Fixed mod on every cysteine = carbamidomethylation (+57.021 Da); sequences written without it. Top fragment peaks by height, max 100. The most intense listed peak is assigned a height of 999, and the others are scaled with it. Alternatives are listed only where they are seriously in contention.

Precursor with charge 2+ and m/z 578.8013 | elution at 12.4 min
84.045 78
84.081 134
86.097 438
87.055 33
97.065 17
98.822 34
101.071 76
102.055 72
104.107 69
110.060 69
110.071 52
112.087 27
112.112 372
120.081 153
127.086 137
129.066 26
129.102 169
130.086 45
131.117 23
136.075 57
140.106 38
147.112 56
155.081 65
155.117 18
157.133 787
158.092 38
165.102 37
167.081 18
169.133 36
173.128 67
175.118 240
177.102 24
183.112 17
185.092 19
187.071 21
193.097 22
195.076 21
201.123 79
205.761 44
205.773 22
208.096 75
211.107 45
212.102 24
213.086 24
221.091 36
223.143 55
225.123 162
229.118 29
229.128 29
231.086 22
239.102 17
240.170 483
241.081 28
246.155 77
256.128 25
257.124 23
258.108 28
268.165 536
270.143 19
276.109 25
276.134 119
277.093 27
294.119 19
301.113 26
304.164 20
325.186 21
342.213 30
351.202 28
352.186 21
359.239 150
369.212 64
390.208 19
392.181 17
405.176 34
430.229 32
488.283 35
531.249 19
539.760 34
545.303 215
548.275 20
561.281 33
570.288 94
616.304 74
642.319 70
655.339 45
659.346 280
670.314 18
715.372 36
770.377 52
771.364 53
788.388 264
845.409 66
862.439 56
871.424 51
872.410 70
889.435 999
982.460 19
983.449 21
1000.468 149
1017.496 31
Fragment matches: immonium E-18 = 84.045, immonium L/I = 86.097, immonium N = 87.055, immonium Q = 101.071, immonium E = 102.055, immonium R-17 = 112.087, a1 = 112.112, b1 = 140.106, y1-17 = 158.092, y1 = 175.118, internal-GE = 187.071, y2-17 = 229.128, a2 = 240.170, y2 = 246.155, b2 = 268.165, internal-ENG = 301.113, y3-17 = 342.213, b3-18 = 351.202, b3-17 = 352.186, y3 = 359.239, b3 = 369.212, y4 = 488.283, y5 = 545.303, prec-17^2 = 570.288, y6-17 = 642.319, y6 = 659.346, y7-18 = 770.377, y7-17 = 771.364, y7 = 788.388, y8-18 = 871.424, y8-17 = 872.410, y8 = 889.435, y9-17 = 1000.468, y9 = 1017.496
Interpretation: [+26.0157]-LQTENGELAR
Match probability: 85%
Modifications: an acetaldehyde adduct on the N-terminus
Intensity explained: 59%
Cleavages seen: 9 of 9
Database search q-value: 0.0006

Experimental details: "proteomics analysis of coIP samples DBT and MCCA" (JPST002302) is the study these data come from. Sampled organism(s): Mus musculus. Conditions of this sample: genotype: wild type; treatment: anti-MCCA antibody pull-down. The peptides come from proteins digested with trypsin. Instrument: Q Exactive (fragmentation by HCD).